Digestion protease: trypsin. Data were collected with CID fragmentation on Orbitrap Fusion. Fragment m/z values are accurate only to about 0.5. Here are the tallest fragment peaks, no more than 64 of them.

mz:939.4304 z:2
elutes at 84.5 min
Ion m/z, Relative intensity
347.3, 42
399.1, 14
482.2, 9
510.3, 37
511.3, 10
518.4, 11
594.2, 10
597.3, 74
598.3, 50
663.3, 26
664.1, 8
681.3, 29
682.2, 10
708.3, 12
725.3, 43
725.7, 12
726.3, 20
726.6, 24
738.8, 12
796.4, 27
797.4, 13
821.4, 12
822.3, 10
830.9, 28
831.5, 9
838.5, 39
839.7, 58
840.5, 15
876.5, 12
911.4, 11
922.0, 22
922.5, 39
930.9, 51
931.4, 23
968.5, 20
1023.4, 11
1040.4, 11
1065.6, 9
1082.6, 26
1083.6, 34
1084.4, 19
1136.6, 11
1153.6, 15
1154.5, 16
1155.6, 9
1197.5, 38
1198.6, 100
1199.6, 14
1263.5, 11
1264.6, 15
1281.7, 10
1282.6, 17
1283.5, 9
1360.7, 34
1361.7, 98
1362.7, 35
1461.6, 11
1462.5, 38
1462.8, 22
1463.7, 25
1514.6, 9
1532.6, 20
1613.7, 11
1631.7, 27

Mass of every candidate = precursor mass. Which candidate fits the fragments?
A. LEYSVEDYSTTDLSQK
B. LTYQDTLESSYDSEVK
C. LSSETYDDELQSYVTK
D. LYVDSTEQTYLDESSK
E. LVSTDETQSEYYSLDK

LSSETYDDELQSYVTK (C).

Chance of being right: 99%
What each peak is:
347.3	y3
510.3	y4
511.3	y4+i
518.4	b5
597.3	y5
663.3	b6-18
664.1	b6-18+i
681.3	b6
682.2	b6+i
708.3	y6-17
725.3	y6
796.4	b7
797.4	b7+i
821.4	y7-17
838.5	y7
839.7	y14(2+)
911.4	b8
1040.4	b9
1082.6	y9
1153.6	b10
1197.5	y10
1263.5	b11-18
1264.6	b11-17
1281.7	b11
1360.7	y11
1461.6	y12
1514.6	b13-17
1613.7	b14-17